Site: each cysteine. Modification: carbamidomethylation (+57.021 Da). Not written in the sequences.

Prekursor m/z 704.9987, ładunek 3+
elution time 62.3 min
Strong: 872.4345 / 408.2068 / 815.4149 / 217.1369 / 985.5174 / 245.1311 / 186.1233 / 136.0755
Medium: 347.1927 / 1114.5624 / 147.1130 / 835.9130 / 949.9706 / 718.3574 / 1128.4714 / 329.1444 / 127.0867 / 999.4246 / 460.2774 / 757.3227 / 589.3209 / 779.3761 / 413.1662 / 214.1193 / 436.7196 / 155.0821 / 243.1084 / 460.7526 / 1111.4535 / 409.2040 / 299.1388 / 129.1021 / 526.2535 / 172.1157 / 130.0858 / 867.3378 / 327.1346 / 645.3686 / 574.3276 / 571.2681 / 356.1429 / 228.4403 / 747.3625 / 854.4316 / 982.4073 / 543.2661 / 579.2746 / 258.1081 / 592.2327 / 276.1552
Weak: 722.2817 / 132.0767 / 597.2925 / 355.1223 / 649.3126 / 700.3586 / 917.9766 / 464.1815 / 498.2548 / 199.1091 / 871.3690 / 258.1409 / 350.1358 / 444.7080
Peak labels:
- 147.1130: y(1) +K
- 276.1552: y(2) +E
- 347.1927: y(3) +A
- 460.2774: y(4) +I
- 589.3209: y(5) +E
- 718.3574: y(6) +E
- 815.4149: y(7) +P
- 408.2068: y(7)++
- 872.4345: y(8) +G
- 436.7196: y(8)++
- 985.5174: y(9) +L
- 1114.5624: y(10) +E
- 245.1311: b(2) +ML
- 757.3227: b(6)
- 871.3690: b(7) +N
- 999.4246: b(8) +Q
- 1128.4714: b(9) +E
- 129.1021: y(1)-H2O
- 130.0858: y(1)-NH3
- 258.1409: y(2)-H2O
- 700.3586: y(6)-H2O
- 854.4316: y(8)-H2O
- 982.4073: b(8)-NH3
- 1111.4535: b(9)-NH3
- 217.1369: a(2)
- 127.0867: internal GP-CO
- 155.0821: internal GP
- 243.1084: internal NQ
- 258.1081: internal QE
- 299.1388: internal YY-CO
- 327.1346: internal YY
- 350.1358: internal YGE
- 356.1429: internal PEE
- 413.1662: internal GPEE
- 136.0755: immonium Y
Interpretation: MLYYGENQELGPEEIAEK - very high
Mods: none | Calculated monoisotopic mass: 2111.9721 Da | Error: +1.0 ppm | Intensity explained: 74% | Cleavages seen: 13 of 17 | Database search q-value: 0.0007 | Residues whose order the peaks leave open: M1-L2, Y3-E6

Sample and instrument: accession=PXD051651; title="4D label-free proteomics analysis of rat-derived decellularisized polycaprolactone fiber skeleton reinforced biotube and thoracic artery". Source organism: Rattus norvegicus. Sample conditions: material: decellularized polycaprolactone fiber reinforced biotube. Protease used: trypsin. Instrument used: Orbitrap Fusion. Fragmentation used: HCD.